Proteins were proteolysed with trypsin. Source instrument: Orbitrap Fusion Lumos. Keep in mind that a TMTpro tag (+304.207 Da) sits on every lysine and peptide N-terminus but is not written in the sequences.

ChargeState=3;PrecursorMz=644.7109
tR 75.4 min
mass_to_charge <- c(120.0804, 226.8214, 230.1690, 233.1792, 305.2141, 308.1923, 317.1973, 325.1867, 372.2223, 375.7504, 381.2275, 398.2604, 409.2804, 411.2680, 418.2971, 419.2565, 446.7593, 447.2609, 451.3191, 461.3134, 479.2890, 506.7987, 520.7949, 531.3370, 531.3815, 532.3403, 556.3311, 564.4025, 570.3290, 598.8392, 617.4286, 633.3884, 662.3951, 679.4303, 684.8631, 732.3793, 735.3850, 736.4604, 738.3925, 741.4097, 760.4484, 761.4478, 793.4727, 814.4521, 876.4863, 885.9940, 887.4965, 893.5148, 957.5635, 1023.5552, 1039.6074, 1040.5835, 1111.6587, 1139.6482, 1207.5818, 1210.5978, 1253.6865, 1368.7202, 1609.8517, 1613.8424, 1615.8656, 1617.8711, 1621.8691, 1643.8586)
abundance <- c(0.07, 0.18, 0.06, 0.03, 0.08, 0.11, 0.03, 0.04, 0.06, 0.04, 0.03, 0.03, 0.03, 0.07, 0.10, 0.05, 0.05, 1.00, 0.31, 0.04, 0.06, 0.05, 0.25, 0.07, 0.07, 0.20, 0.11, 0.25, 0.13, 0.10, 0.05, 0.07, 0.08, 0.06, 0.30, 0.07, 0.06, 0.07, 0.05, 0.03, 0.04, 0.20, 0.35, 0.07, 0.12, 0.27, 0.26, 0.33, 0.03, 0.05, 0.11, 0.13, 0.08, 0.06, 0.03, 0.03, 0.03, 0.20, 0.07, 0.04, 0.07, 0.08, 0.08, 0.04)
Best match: RFAVDFVGGDLK
Probability correct: 0.99
Could also be: nothing close
Modified residues: only the fixed ones | Theoretical neutral mass: 1931.1126 Da | Precursor mass error: -0.9 ppm | Explained intensity: 56% | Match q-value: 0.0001 | Measured neutral mass: 1931.111 Da | Order not fixed by the main ion series: F2-D5
Assigned peaks: 447.2609: b5²⁺, 793.4727: y5, 893.5148: b5, 451.3191: y1, 684.8631: b10²⁺, 564.4025: y2, 520.7949: b6²⁺, 1368.7202: b10, 1040.5835: b6, 570.3290: b7²⁺, 876.4863: b5-NH3, 1039.6074: y7, 598.8392: b8²⁺, 662.3951: b3-NH3, 1111.6587: a7, 305.2141: intact tag, 120.0804: immonium F, 1139.6482: b7, 1023.5552: b6-NH3, 461.3134: b1, 741.4097: b11²⁺, 1253.6865: b9